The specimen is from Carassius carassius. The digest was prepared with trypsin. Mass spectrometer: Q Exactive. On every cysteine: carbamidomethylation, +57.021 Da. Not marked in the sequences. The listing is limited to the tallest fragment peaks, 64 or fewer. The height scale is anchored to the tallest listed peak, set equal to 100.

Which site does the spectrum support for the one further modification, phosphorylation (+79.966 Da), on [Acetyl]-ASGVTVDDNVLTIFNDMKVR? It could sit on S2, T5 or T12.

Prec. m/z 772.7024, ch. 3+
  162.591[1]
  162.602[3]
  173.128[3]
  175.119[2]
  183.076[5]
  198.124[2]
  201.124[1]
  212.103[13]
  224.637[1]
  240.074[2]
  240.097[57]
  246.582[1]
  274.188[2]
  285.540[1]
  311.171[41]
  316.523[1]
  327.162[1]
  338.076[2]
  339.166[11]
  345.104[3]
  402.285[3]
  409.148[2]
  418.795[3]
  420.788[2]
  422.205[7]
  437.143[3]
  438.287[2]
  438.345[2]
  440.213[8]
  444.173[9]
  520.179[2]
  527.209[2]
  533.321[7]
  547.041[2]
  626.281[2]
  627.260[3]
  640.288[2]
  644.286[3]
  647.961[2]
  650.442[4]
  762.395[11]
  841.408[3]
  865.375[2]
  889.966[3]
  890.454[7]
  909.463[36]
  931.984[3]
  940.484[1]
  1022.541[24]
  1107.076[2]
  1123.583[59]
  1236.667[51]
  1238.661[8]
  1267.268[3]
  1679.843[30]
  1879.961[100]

It is S2, and not T5, that fits b3 at 338.076, b4 at 437.143 and y16 at 1879.961. When tested against y9 at 1123.583, y10 at 1236.667 and y16 at 1879.961, the placement at S2 holds and the placement at T12 does not. The modified residue is S2: [Acetyl]-AS[Phospho]GVTVDDNVLTIFNDMKVR.

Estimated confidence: almost certain, 99%
Fragment assignments: 175.119: y1, 274.188: y2, 402.285: y3, 533.321: y4, 762.395: y6, 909.463: y7, 1022.541: y8, 1123.583: y9, 1236.667: y10, 1679.843: y14, 889.966: y15++, 1879.961: y16, 940.484: y16++, 338.076: b3, 437.143: b4, 931.984: y16-NH3++, 183.076: b2-H3PO4, 240.097: b3-H3PO4, 339.166: b4-H3PO4, 440.213: b5-H3PO4, 520.179: b5-H2O, 409.148: a4, 173.128: int. VT-CO, 201.124: int. VT, 345.104: int. DDN, 444.173: int. VDDN